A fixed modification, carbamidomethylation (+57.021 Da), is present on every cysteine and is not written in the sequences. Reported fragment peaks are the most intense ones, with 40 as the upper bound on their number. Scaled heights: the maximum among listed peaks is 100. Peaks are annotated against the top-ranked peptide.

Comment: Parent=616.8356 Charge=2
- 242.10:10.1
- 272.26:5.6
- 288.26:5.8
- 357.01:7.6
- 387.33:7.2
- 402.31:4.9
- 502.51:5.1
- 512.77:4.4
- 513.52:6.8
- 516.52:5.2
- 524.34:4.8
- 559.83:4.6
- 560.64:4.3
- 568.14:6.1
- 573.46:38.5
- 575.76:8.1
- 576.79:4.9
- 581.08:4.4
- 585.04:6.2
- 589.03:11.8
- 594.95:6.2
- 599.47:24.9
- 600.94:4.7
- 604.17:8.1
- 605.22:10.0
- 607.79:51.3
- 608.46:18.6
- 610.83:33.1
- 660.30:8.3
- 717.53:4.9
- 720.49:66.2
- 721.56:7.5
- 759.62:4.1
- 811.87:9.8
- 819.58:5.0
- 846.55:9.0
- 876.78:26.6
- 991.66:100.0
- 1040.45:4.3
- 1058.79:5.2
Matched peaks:
mz,ion
288.26,y2 +LR
387.33,y3 +V
516.52,y4 +E
573.46,y5 +G
720.49,y6 +F
819.58,y7 +V
876.78,y8 +G
991.66,y9 +D
242.10,b2 +LQ
513.52,b5 +DGV
660.30,b6 +F
717.53,b7 +G
846.55,b8 +E
1058.79,b10 +VL
607.79,prec-H2O 2+
721.56,y6 isotope
Putative peptide: LQDGVFGEVLR [99%]
Modifications: none
Elemental formula: C55H89N15O17
Monoisotopic mass: 1231.6561 Da
Mass error: +0.5 ppm
Cleavages seen: 9 of 10
Precursor neutral mass: 1231.657 Da
Order taken from the database: L1-Q2

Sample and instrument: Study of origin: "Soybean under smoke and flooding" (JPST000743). Recorded for this sample: organism: Glycine max. Protease for the digest: trypsin. Instrument | LTQ Orbitrap. MS2 resolution: low (0.5 m/z tolerance).